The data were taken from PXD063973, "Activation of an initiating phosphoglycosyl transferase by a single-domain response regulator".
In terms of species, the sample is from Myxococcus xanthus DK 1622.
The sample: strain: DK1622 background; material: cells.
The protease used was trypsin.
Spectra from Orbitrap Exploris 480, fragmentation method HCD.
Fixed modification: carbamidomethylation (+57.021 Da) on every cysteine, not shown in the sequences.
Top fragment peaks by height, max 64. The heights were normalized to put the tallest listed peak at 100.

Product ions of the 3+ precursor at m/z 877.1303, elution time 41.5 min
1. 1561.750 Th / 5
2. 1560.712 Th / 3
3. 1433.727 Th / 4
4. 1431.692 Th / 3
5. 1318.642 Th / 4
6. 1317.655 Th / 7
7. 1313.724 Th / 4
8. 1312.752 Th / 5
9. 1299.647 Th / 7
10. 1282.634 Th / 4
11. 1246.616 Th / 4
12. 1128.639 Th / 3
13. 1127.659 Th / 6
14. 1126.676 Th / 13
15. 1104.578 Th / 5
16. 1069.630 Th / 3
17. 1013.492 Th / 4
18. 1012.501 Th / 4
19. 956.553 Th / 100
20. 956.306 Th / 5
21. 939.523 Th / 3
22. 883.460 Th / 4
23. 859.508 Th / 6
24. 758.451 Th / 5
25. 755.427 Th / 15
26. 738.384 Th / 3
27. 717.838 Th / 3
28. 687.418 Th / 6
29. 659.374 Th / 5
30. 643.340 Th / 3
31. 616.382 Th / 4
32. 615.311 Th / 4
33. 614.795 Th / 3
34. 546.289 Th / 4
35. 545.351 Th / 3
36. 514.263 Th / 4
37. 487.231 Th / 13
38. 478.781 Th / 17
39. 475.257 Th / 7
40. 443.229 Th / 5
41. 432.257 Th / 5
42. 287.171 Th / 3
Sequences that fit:
#1 ASGVQAQLGAEFSAWGIPTAAALASVR (99%)
Formula: C117H185N33O36 | Monoisotopic mass: 2628.3660 Da | Error: +1.2 ppm | Explained intensity: 65% | Bond coverage: 15 of 26 | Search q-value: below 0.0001 | From protein: Isopentenyl-diphosphate delta-isomerase (fni, Q1D2E7) | Taxon: Myxococcus xanthus | Observed mass: 2628.369 Da | Stretches of unproven order: A1-Q5, Q7-A10, F12-S13, A24-R27
Matched peaks:
mz,ion
956.553,y10
478.781,y10++
1126.676,y12
1299.647,b14-H2O
1317.655,b14
687.418,y7
859.508,y9
443.229,b5
758.451,y8
432.257,y4
1312.752,y13
883.460,b10
1012.501,b11
1246.616,b13
514.263,b6
616.382,y6
1069.630,y11
939.523,y10-NH3
545.351,y5
738.384,b8-NH3